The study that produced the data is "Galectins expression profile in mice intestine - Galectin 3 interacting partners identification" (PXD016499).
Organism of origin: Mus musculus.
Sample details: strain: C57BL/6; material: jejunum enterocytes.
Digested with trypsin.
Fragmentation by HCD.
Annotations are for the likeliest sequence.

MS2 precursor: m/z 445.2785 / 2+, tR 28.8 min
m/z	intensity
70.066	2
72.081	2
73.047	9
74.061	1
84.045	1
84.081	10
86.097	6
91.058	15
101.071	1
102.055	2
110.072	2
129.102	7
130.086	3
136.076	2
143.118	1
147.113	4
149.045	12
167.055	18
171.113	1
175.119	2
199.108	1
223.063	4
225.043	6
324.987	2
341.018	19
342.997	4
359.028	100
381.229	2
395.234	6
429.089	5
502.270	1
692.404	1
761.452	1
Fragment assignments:
m/z 70.066: immonium P
m/z 84.045: immonium Q-NH3
m/z 84.081: immonium K-NH3
m/z 86.097: immonium L/I
m/z 101.071: immonium Q
m/z 129.102: y1-H2O
m/z 130.086: y1-NH3
m/z 136.076: immonium Y
m/z 147.113: y1
m/z 381.229: y6++
m/z 761.452: y6
Peptide: KPYIQLK 0.75; KPFELKK 0.15